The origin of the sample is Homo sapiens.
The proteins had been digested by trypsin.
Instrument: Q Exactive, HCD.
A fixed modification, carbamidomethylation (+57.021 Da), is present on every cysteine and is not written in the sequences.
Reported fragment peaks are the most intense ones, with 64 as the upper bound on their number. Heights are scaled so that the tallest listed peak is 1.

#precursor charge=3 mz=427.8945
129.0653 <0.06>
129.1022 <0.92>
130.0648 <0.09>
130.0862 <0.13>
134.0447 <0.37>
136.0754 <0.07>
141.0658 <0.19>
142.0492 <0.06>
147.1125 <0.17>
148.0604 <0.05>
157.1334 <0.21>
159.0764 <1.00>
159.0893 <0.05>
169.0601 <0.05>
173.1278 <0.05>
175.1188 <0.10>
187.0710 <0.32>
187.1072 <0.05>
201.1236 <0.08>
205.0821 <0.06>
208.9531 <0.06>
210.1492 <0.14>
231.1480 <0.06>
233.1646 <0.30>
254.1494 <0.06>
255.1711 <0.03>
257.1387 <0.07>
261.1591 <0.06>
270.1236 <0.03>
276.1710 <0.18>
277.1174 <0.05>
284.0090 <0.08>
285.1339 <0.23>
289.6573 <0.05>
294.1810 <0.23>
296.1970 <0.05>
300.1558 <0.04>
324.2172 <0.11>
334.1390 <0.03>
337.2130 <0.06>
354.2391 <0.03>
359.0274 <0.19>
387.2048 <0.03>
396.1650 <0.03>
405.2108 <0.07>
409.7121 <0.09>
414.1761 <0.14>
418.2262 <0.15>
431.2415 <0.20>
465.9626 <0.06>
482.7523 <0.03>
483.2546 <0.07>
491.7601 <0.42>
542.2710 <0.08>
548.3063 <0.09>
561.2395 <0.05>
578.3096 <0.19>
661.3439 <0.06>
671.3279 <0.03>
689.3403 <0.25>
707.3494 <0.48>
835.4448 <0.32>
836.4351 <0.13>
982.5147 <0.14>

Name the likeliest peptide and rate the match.
DAIFKQ[Deamidated]FHFK (99%)

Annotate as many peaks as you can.
  129.1022 y1-18
  130.0862 y1-17
  147.1125 y1
  159.0764 a2
  169.0601 b2-18
  187.0710 b2
  233.1646 IF-28 internal
  257.1387 FH-28 internal
  261.1591 IF internal
  276.1710 y2-18
  277.1174 Q[Deamidated]F internal
  285.1339 FH internal
  289.6573 y4^2
  294.1810 y2
  300.1558 b3
  405.2108 FKQ[Deamidated] internal
  409.7121 y6-17^2
  414.1761 Q[Deamidated]FH internal
  418.2262 y6^2
  431.2415 y3
  491.7601 y7^2
  542.2710 KQ[Deamidated]FH internal
  548.3063 y8^2
  578.3096 y4
  707.3494 y5
  835.4448 y6
  982.5147 y7

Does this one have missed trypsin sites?
The count is 1, after K5.

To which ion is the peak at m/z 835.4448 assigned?
The signal at m/z 835.4448 is annotated y6: the last 6 residues (KQFHFK), charge 1+.

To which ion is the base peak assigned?
It is a2 at m/z 159.0764: the first 2 residues (DA), charge 1+, minus CO.